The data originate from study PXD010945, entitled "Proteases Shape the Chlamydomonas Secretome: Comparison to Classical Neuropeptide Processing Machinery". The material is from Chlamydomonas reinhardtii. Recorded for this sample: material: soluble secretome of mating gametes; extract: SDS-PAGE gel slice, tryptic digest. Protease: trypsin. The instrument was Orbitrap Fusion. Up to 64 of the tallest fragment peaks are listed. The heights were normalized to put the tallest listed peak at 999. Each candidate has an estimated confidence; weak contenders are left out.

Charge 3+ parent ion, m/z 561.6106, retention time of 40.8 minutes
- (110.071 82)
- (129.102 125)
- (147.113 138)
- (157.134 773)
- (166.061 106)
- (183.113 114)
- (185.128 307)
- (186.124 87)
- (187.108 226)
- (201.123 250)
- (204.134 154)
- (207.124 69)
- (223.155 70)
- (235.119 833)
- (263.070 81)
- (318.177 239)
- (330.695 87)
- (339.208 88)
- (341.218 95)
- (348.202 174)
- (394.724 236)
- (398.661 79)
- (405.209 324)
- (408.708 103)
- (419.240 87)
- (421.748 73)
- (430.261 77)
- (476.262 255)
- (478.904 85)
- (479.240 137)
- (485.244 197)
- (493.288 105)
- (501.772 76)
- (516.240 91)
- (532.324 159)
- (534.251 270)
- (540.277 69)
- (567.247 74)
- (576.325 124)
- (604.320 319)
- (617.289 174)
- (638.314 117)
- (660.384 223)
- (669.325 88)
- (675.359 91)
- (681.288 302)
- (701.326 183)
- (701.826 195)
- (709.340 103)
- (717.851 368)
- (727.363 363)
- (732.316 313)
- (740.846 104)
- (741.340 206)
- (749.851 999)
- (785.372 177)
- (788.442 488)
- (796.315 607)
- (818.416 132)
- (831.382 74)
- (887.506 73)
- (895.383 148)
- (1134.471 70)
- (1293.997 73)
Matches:
1) LAPHIQQVDM(+15.99)ESNGK, 0.99
PTMs: oxidation on M10
Theoretical neutral mass: 1681.8094 Da
Explained intensity: 80%
Bonds covered: 14 of 14
Taxon: Chlamydomonas reinhardtii
Order not fixed by the main ion series: none
Identified fragments: 147.113 is y1, 204.134 is y2, 318.177 is y3, 405.209 is y4, 534.251 is y5, 681.288 is y6, 796.315 is y7, 398.661 is y7++, 895.383 is y8, 701.326 is y12++, 749.851 is y13++, 785.372 is y14++, 185.128 is b2, 419.240 is b4, 532.324 is b5, 660.384 is b6, 330.695 is b6++, 788.442 is b7, 394.724 is b7++, 887.506 is b8, 501.772 is b9++, 129.102 is y1-H2O, 186.124 is y2-H2O, 187.108 is y2-NH3, 516.240 is y5-H2O, 617.289 is y6-CH4SO, 732.316 is y7-CH4SO, 831.382 is y8-CH4SO, 1134.471 is y10-NH3, 567.247 is y10-H2O++, 669.325 is y12-CH4SO++, 717.851 is y13-CH4SO++, 740.846 is y13-H2O++, 741.340 is y13-NH3++, 157.134 is a2, 540.277 is prec-CH4SO+++, 207.124 is int PH-CO, 235.119 is int PH, 263.070 is int DM(+15.99), 348.202 is int PHI, 476.262 is int PHIQ, 604.320 is int PHIQQ, 110.071 is H immonium, 701.826 is y12++ isotope